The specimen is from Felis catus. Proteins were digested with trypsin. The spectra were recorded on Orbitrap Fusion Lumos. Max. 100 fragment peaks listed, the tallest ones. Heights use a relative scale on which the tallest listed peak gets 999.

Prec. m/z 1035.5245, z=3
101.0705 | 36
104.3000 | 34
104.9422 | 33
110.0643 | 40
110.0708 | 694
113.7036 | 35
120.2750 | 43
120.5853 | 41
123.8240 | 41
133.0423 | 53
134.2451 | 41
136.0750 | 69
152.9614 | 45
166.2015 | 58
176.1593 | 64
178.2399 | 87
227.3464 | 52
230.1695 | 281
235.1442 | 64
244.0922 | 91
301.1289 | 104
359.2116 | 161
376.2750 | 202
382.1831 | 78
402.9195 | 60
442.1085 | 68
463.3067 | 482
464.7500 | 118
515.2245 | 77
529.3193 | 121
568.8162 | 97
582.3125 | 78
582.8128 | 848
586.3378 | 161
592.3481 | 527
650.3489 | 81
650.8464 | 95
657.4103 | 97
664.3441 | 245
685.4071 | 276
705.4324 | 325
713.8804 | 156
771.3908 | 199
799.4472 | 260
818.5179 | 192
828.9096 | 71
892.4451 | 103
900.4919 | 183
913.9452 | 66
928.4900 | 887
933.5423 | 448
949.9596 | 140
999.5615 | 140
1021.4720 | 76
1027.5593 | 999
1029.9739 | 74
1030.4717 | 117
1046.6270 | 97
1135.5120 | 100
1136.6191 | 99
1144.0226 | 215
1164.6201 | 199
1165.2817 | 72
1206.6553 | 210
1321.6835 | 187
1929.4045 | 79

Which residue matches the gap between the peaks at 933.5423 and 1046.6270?
The residue matching the gap of 113.0847 is leucine or isoleucine (L/I), residue mass 113.0841.

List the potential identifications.
* [TMT6plex]-EGLGVNEVHYVDNQDC[Carbamidomethyl]IDLIESK[TMT6plex] (99%)

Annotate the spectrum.
  101.07 immonium Q
  110.07 immonium H
  133.04 immonium C(cam)
  136.08 immonium Y
  230.17 intact tag
  244.09 internal NE
  301.13 internal HY
  359.21 b1
  376.28 y1
  463.31 y2
  515.22 internal HYVD
  529.32 b3
  582.81 b9++
  586.34 b4
  592.35 y3
  657.41 a5
  664.34 b10++
  685.41 b5
  705.43 y4
  713.88 b11++
  771.39 b12++
  799.45 b6
  818.52 y5
  892.45 b14++
  900.49 a7
  928.49 b7
  933.54 y6
  949.96 b15++
  999.56 a8
  1027.56 b8
  1029.97 b16++
  1030.47 b16++ M+1
  1046.63 y7
  1135.51 b18-NH3++
  1136.62 a9
  1144.02 b18++
  1164.62 b9
  1206.66 y8
  1321.68 y9